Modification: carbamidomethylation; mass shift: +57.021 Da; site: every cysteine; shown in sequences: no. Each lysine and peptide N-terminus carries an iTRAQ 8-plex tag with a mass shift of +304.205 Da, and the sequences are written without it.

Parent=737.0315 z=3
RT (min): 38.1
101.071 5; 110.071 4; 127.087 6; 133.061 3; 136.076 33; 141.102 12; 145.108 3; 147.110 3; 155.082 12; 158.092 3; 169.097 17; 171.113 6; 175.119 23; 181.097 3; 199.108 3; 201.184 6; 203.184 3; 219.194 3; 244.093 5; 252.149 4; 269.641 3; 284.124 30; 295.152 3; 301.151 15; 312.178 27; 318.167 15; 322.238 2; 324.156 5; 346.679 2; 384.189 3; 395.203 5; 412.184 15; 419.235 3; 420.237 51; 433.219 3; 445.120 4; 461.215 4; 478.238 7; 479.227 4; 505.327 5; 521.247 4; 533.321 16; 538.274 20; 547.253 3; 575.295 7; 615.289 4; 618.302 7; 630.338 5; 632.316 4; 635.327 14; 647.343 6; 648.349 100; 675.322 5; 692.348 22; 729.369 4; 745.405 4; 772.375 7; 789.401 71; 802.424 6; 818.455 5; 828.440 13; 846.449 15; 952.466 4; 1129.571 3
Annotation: 175.119 = y_1, 312.178 = y_2, 538.274 = y_4, 269.641 = y_4^2+, 635.327 = y_5, 318.167 = y_5^2+, 692.348 = y_6, 346.679 = y_6^2+, 789.401 = y_7, 395.203 = y_7^2+, 952.466 = y_8, 420.237 = b_1, 533.321 = b_2, 648.349 = b_3, 745.405 = b_4, 846.449 = b_5, 1129.571 = b_8, 158.092 = y_1-NH3, 295.152 = y_2-NH3, 521.247 = y_4-NH3, 618.302 = y_5-NH3, 675.322 = y_6-NH3, 772.375 = y_7-NH3, 630.338 = b_3-H2O, 828.440 = b_5-H2O, 505.327 = a_2, 818.455 = a_5, 127.087 = internal PG-CO, 141.102 = internal PA-CO, 155.082 = internal PG, 169.097 = internal PA, 171.113 = internal PT-CO, 181.097 = internal PT-H2O, 199.108 = internal PT, 244.093 = internal DQ, 284.124 = internal PAD, 324.156 = internal PPE, 412.184 = internal PADQ, 461.215 = internal PPEH, 615.289 = internal PGPPEH, 101.071 = immonium Q, 110.071 = immonium H, 136.076 = immonium Y
Likeliest peptide: DLDPTPADQYPGPPEHR
Conf.: almost certain
Alternatives: -
Precursor error: -1.2 ppm
Explained intensity: 87%
Backbone bonds with an ion: 13 of 16
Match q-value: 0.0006
Measured neutral mass: 2208.073 Da
Order not shown by the fragments: P6-D8, P14-E15

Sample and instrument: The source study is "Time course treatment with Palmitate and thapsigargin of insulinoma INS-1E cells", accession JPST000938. Sample species: Rattus rattus. Recorded for this sample: material: INS-1E insulinoma cells; strain: INS-1E. The protein sample was treated with trypsin for digestion. Run on LTQ Orbitrap Velos, fragmented with HCD.